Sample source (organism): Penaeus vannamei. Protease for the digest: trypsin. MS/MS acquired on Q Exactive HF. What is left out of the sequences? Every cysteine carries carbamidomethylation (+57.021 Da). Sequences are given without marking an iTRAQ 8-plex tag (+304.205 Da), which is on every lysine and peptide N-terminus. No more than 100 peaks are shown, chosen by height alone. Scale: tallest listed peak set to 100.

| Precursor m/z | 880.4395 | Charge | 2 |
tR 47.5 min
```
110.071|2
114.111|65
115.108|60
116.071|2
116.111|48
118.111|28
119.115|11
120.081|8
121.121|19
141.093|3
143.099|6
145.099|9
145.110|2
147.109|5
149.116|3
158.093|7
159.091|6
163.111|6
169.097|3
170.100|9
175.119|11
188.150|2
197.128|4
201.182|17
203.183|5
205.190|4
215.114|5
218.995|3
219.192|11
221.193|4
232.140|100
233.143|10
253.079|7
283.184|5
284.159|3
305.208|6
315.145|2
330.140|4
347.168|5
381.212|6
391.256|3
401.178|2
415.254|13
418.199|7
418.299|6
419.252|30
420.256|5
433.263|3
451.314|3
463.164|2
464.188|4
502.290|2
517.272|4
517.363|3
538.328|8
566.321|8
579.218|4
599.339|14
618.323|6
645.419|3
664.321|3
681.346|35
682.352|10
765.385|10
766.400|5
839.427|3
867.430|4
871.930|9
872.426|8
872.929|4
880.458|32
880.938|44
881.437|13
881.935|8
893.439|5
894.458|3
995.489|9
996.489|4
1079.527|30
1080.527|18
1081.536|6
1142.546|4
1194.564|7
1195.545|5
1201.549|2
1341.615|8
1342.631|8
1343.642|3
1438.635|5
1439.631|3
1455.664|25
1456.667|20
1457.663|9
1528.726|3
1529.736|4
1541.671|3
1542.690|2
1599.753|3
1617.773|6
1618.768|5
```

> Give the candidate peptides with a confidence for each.
NFDWQFTVADGR (99%)

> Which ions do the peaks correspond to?
232.140 y(2); 114.111 reporter; 115.108 reporter; 116.111 reporter; 681.346 b(3); 419.252 b(1); 1079.527 y(9); 118.111 reporter; 121.121 reporter; 1080.527 y(9) M+1; 119.115 reporter; 175.119 y(1); 765.385 y(7); 682.352 b(3) M+1; 233.143 y(2) M+1; 871.930 precursor-NH3^2; 995.489 b(5); 566.321 b(2); 1341.615 y(11); 872.426 precursor-NH3^2 M+1; 538.328 a(2); 1194.564 y(10); 418.199 y(4); 158.093 y(1)-NH3; 1081.536 y(9) M+2; 159.091 immonium W; 618.323 y(6); 215.114 y(2)-NH3; 893.439 y(8); 420.256 b(1) M+1; 347.168 y(3); 867.430 b(4); 1529.736 b(10) M+1; 517.272 y(5); 996.489 b(5) M+1; 1142.546 b(6); 872.929 precursor-NH3^2 M+2; 330.140 y(3)-NH3; 1528.726 b(10); 391.256 a(1); 664.321 b(3)-NH3; 401.178 y(4)-NH3; 315.145 internal WQ